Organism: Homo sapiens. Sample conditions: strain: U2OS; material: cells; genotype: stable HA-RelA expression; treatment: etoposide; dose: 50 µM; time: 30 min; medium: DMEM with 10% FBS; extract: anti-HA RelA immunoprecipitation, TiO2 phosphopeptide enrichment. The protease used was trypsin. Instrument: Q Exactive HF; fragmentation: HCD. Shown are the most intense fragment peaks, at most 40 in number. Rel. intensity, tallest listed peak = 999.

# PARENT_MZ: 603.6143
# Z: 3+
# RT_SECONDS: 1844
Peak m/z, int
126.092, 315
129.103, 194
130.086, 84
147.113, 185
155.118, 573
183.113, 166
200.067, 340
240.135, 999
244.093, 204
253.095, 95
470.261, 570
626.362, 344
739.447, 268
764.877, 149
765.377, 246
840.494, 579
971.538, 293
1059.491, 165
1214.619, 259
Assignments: 240.135 b3-98, 840.494 y7, 470.261 y4, 626.362 y5, 971.538 y8, 739.447 y6, 1214.619 y10, 765.377 y13^2 M+1, 244.093 int. QD, 129.103 y1-18, 147.113 y1, 183.113 b2-98, 764.877 y13^2, 253.095 a2, 130.086 y1-17
ID: S[Phospho]LGEQDQMTLRPPEK (prob. 99%)
Modifications: phosphorylation on S1 | Molecular formula: C72H122N21O29PS | Monoisotopic mass: 1807.8176 Da | Explained intensity: 77% | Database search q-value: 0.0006 | Residues whose order the peaks leave open: S1-L2, G3-Q5, D6-Q7, P12-E14